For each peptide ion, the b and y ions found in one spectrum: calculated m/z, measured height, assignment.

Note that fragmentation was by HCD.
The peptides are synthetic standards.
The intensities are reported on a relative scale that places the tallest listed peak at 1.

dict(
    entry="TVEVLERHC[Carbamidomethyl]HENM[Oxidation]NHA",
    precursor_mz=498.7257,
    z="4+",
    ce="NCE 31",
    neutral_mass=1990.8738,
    peaks=[(597.927,1.000,"y14³⁺"),(201.123,0.979,"b2"),(782.331,0.338,"y12²⁺"),(554.912,0.292,"y13³⁺"),(630.949,0.182,"y15³⁺"),(227.114,0.164,"y2"),(521.890,0.135,"y12³⁺"),(725.789,0.121,"y11²⁺"),(602.235,0.100,"y5"),(731.278,0.097,"y6"),(831.865,0.090,"y13²⁺"),(514.687,0.087,"y8²⁺"),(661.267,0.078,"y10²⁺"),(434.672,0.064,"y7²⁺"),(341.157,0.051,"y3"),(330.166,0.046,"b3"),(868.337,0.043,"y7"),(896.386,0.043,"y14²⁺"),(441.181,0.026,"y10³⁺"),(583.217,0.025,"y9²⁺"),(484.195,0.025,"y11³⁺"),(1028.367,0.018,"y8"),(488.192,0.013,"y4")]
)

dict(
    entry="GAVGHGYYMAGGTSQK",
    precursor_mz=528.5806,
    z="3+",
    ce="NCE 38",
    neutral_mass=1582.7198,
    peaks=[(577.294,1.000,"y6"),(648.331,0.850,"y7"),(805.363,0.537,"b8"),(642.299,0.360,"b7"),(362.203,0.282,"y3"),(520.273,0.273,"y5"),(147.113,0.187,"y1"),(479.236,0.151,"b6"),(422.215,0.140,"b5"),(275.171,0.138,"y2"),(129.066,0.135,"b2"),(463.251,0.125,"y4"),(779.372,0.119,"y8"),(936.403,0.118,"b9"),(228.134,0.042,"b3"),(728.338,0.029,"y14²⁺"),(942.435,0.027,"y9"),(403.185,0.025,"b8²⁺"),(1162.520,0.017,"y11")]
)

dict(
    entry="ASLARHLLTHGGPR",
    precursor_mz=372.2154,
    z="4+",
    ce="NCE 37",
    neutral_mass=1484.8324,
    peaks=[(386.215,1.000,"y4"),(262.140,0.381,"y5²⁺"),(523.274,0.380,"y5"),(624.321,0.313,"y6"),(737.405,0.121,"y7"),(329.193,0.115,"y3"),(175.119,0.106,"y1"),(159.076,0.068,"b2"),(312.664,0.064,"y6²⁺"),(607.841,0.062,"b12²⁺"),(607.847,0.062,"y11²⁺"),(272.172,0.048,"y2"),(850.489,0.041,"y8"),(499.299,0.025,"b5"),(636.358,0.024,"b6"),(494.278,0.020,"y9²⁺"),(472.272,0.016,"y13³⁺"),(987.548,0.016,"y9"),(405.563,0.008,"b12³⁺"),(405.567,0.008,"y11³⁺"),(329.854,0.006,"y9³⁺"),(425.748,0.005,"y8²⁺"),(572.328,0.004,"y10²⁺"),(318.682,0.004,"b6²⁺"),(136.589,0.003,"y2²⁺")]
)

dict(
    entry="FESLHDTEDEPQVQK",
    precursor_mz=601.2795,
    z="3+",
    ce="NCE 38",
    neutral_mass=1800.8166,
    peaks=[(599.351,1.000,"y5"),(147.113,0.834,"y1"),(374.240,0.579,"y3"),(277.118,0.455,"b2"),(275.171,0.439,"y2"),(300.179,0.309,"y5²⁺"),(502.298,0.185,"y4"),(614.293,0.162,"b5"),(364.150,0.146,"b3"),(728.394,0.107,"y6"),(663.302,0.101,"y11²⁺"),(843.421,0.097,"y7"),(830.368,0.085,"b7"),(1203.480,0.083,"b10"),(1188.538,0.076,"y10"),(729.320,0.068,"b6"),(477.234,0.050,"b4")]
)

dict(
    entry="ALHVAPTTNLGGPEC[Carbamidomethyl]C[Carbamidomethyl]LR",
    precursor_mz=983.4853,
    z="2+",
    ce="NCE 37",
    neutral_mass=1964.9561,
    peaks=[(322.187,1.000,"b3"),(1474.678,0.536,"y13"),(1545.715,0.307,"y14"),(421.256,0.262,"b4"),(492.293,0.127,"b5"),(948.403,0.095,"y8"),(1644.783,0.079,"y15"),(891.381,0.062,"y7"),(608.264,0.051,"y4"),(175.119,0.049,"y1"),(1061.487,0.043,"y9"),(1377.625,0.043,"y12"),(1175.530,0.023,"y10"),(834.360,0.020,"y6"),(1276.577,0.019,"y11")]
)